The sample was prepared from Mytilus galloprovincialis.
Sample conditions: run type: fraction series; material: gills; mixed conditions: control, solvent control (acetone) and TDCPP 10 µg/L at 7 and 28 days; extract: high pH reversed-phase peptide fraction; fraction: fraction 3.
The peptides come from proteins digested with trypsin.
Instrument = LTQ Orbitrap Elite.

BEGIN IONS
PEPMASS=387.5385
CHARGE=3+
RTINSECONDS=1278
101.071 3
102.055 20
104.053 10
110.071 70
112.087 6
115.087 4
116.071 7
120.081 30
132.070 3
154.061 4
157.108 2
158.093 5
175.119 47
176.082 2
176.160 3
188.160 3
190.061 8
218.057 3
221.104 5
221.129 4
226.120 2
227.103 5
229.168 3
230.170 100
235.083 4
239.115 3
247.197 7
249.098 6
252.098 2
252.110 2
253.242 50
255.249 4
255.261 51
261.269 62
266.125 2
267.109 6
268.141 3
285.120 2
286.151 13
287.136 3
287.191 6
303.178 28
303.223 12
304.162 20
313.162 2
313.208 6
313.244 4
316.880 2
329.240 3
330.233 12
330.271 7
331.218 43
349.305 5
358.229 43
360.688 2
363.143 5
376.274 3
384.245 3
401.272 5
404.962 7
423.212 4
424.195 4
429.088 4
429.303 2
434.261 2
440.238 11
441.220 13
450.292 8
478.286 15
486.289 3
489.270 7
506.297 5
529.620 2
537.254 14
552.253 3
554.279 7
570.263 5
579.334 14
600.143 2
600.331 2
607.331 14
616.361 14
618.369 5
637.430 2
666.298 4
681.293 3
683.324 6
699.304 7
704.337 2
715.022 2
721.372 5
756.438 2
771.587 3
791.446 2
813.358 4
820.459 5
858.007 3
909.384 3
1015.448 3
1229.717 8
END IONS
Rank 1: [TMT6plex]-TFENHQR
Reliability: firm
Next best: none in contention
Mods: a TMT 6/10/11-plex tag on the N-terminus | Calculated mass: 1159.5937 Da | Error: -0.0 ppm | Explained intensity: 48% | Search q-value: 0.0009 | Neutral mass: 1159.594 Da | Order not fixed by the main ion series: none
What each peak is:
imm Q: 101.07
imm E: 102.06
imm H: 110.07
imm R-NH3: 112.09
imm F: 120.08
y1-H2O+: 157.11
y1-NH3+: 158.09
y1+: 175.12
tag ion: 230.17
y2-NH3+: 286.15
y2+: 303.18
a1+: 303.22
b1+: 331.22
y3-NH3+: 423.21
y3+: 440.24
a2+: 450.29
b2+: 478.29
y4-NH3+: 537.25
y4+: 554.28
a3+: 579.33
b3+: 607.33
y5-NH3+: 666.30
y5+: 683.32
b4+: 721.37
y6-NH3+: 813.36